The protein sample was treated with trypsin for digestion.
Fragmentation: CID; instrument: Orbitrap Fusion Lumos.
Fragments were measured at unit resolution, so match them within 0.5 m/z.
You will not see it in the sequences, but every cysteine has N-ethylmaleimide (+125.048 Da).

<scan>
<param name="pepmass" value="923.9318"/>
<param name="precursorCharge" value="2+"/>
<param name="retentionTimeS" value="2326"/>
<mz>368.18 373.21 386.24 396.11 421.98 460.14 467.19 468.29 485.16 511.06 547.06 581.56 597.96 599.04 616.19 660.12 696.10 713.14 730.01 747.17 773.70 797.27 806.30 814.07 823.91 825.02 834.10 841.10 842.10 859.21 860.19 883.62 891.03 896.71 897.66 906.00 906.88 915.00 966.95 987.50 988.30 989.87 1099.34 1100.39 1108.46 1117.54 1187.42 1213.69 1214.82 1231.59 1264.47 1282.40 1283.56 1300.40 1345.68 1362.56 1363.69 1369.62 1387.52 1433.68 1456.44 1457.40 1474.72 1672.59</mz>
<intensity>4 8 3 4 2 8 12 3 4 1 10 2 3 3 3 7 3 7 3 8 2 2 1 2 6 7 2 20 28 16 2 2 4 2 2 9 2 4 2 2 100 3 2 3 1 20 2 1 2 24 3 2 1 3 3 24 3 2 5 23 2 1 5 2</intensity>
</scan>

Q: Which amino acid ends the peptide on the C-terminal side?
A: R (arginine).

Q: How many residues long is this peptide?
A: Length: 18 residues.

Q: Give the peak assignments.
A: 373.21 (y3), 460.14 (y4), 547.06 (y5), 660.12 (y6), 747.17 (y7), 988.30 (y10), 1117.54 (y11), 1231.59 (y12), 1362.56 (y13), 1433.68 (y14), 485.16 (b5), 616.19 (b6), 859.21 (b8), 1187.42 (b12), 1300.40 (b13), 1387.52 (b14), 1474.72 (b15), 1345.68 (y13-17), 396.11 (b4-18), 467.19 (b5-18), 599.04 (b6-17), 713.14 (b7-17), 841.10 (b8-18), 842.10 (b8-17), 386.24 (a4), 915.00 (precursor-18^2), 860.19 (b8 M+1), 1363.69 (y13 M+1)

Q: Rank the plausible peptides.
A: EGNIAMNEPGSSLSSPTR
Match confidence: 99%

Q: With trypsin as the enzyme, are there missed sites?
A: No, none.

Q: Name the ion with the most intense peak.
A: m/z: 988.30 | Ion: y10 | Description: the last 10 residues (PGSSLSSPTR), charge 1+